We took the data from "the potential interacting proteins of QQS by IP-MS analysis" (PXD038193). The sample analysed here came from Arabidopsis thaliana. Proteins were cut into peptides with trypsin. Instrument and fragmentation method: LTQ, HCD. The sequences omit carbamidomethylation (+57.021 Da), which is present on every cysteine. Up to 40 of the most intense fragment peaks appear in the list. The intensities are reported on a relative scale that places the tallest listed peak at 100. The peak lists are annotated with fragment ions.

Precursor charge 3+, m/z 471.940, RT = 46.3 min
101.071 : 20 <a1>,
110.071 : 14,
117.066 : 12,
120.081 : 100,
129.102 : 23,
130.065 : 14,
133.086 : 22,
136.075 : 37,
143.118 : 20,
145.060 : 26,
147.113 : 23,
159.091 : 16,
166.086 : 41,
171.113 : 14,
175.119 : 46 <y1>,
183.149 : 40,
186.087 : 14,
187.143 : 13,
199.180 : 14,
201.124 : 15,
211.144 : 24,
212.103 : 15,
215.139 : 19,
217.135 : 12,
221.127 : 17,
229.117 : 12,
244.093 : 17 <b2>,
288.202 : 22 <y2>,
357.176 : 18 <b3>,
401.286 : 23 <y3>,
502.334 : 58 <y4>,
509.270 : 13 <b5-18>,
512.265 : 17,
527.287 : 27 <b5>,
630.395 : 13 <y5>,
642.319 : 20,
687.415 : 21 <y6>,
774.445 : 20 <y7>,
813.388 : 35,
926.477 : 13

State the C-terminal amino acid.
The residue is arginine (R).

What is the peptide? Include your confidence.
QDIIGLSGQTLLR
Assignment confidence: 0.99

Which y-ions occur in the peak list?
y1, y2, y3, y4, y5, y6 and y7.

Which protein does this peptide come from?
(thale cress) hypothetical protein (AXX17_At3g07450, A0A384LA38), residues 58 to 70.

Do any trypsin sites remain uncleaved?
It has none.

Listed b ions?
b2, b3 and b5.